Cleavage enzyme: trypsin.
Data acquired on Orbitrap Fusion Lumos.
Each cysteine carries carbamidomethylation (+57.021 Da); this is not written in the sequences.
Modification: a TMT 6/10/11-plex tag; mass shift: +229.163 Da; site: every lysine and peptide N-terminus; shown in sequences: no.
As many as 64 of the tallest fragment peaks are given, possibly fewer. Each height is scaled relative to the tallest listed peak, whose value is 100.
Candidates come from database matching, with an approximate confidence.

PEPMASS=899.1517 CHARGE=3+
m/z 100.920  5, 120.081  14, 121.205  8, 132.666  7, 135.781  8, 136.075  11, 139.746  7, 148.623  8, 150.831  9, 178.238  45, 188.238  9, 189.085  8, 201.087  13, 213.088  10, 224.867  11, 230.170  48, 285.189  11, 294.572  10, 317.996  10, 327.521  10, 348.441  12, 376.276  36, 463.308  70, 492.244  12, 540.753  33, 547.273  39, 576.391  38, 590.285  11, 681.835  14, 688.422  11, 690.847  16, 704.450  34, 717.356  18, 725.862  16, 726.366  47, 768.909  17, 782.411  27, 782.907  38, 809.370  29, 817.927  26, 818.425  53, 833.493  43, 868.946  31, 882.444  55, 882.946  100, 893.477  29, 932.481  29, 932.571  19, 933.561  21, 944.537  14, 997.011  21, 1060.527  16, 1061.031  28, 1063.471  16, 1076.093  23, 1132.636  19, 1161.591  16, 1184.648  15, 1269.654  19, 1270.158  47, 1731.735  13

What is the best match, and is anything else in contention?
AMDFDRDVLSALAEVEQLSK
Confidence: confident
Could also be: none

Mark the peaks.
120.081: imm(F)
201.087: internal-AE
230.170: whole tag
376.276: y1
463.308: y2
540.753: b7++
547.273: b3
576.391: y3
590.285: b8++
681.835: b10-NH3++
704.450: y4
717.356: b11-NH3++
725.862: b11++
782.411: b12++
782.907: b12++ M+1
809.370: b5
817.927: b13++
833.493: y5
882.444: b14++
882.946: b14++ M+1
893.477: prec-NH3+++
1060.527: b17++
1061.031: b17++ M+1
1063.471: b7-NH3
1132.636: y8

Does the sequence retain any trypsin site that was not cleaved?
Missed cleavages: 1; C-terminal to R6.

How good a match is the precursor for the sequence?
The calculated m/z equals 899.1507; accordingly, the error equals +1.1 ppm.

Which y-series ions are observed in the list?
y1, y2, y3, y4, y5 and y8.